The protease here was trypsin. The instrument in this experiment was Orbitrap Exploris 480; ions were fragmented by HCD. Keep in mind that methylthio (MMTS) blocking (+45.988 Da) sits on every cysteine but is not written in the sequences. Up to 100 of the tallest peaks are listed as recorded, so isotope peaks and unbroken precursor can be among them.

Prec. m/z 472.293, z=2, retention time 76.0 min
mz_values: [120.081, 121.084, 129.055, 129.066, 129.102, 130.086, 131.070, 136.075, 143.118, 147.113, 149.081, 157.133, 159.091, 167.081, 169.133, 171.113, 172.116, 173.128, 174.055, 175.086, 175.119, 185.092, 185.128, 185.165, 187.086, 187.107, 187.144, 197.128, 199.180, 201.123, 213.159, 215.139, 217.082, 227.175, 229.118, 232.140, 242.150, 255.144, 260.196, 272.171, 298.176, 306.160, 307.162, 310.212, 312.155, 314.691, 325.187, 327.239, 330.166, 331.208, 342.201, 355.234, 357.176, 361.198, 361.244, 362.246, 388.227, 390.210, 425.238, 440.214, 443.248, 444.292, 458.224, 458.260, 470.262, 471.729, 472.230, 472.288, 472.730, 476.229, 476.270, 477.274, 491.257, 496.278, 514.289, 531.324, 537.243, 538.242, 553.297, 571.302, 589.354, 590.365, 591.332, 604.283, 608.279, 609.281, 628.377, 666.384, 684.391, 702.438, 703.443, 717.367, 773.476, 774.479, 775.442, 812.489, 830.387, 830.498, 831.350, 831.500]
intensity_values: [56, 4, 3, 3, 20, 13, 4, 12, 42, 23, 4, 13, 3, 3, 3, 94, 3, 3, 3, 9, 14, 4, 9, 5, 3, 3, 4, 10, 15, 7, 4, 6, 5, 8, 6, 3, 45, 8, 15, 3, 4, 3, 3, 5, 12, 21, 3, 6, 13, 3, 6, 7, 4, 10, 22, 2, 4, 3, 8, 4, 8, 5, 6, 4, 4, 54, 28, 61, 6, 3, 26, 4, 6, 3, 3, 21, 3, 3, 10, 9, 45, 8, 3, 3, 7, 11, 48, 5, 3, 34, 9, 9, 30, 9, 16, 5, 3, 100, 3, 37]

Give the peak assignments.
* 147.113 = y1 +K
* 260.196 = y2 +I
* 361.244 = y3 +T
* 476.270 = y4 +D
* 589.354 = y5 +L
* 702.438 = y6 +L
* 773.476 = y7 +A
* 830.498 = y8 +G
* 171.113 = b2 +LG
* 242.150 = b3 +A
* 355.234 = b4 +L
* 684.391 = b7 +LDT
* 129.102 = y1-H2O
* 130.086 = y1-NH3
* 458.260 = y4-H2O
* 812.489 = y8-H2O
* 666.384 = b7-H2O
* 143.118 = a2
* 327.239 = a4
* 129.066 = internal GA
* 157.133 = internal AL-CO
* 185.128 = internal AL
* 187.144 = internal TI-CO
* 197.128 = internal TI-H2O
* 199.180 = internal LL-CO
* 201.123 = internal LD-CO
* 215.139 = internal TI
* 217.082 = internal DT
* 227.175 = internal LL
* 229.118 = internal LD
* 312.155 = internal LDT-H2O
* 330.166 = internal LDT
* 342.201 = internal LLD
* 443.248 = internal LLDT
* 172.116 = b2 iso1
* 362.246 = y3 iso1
* 477.274 = y4 iso1
* 703.443 = y6 iso1
* 774.479 = y7 iso1
* 831.500 = y8 iso1

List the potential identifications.
  LGALLDTIK [0.99]

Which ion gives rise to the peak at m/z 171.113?
The peak at m/z 171.113 belongs to b2, i.e. the first 2 residues (LG), charge 1+.